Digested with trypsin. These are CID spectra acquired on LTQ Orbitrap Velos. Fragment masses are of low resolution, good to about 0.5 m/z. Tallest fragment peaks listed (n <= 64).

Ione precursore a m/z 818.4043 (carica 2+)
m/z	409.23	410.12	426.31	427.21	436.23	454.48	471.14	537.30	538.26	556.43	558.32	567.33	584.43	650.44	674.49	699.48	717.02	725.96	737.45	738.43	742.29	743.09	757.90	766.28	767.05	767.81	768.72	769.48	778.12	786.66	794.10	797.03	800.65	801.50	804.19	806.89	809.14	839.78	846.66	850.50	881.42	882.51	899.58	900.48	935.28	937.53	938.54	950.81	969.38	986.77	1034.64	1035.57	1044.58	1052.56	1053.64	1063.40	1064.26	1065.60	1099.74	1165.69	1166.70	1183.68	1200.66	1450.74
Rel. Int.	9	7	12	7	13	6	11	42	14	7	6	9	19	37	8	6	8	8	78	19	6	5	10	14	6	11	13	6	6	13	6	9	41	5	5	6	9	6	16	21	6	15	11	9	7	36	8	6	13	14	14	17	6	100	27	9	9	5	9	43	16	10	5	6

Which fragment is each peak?
y3 436.23 | y4 537.30 | y5 650.44 | y6 737.45 | y7 850.50 | y8 937.53 | y9 1052.56 | y10 1165.69 | y13 1450.74 | y13++ 725.96 | b5 471.14 | b6 584.43 | b7 699.48 | b9 899.58 | b11 1099.74 | b12 1200.66 | y9-H2O 1034.64 | y9-NH3 1035.57 | y13-H2O++ 717.02 | b6-NH3 567.33 | b9-H2O 881.42 | b9-NH3 882.51 | b12-NH3 1183.68 | a6 556.43 | y4 iso1 538.26 | y6 iso1 738.43 | y8 iso1 938.54 | y9 iso1 1053.64 | y10 iso1 1166.70

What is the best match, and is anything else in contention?
NAGDLIDSLSLTM[Oxidation]NR (0.99)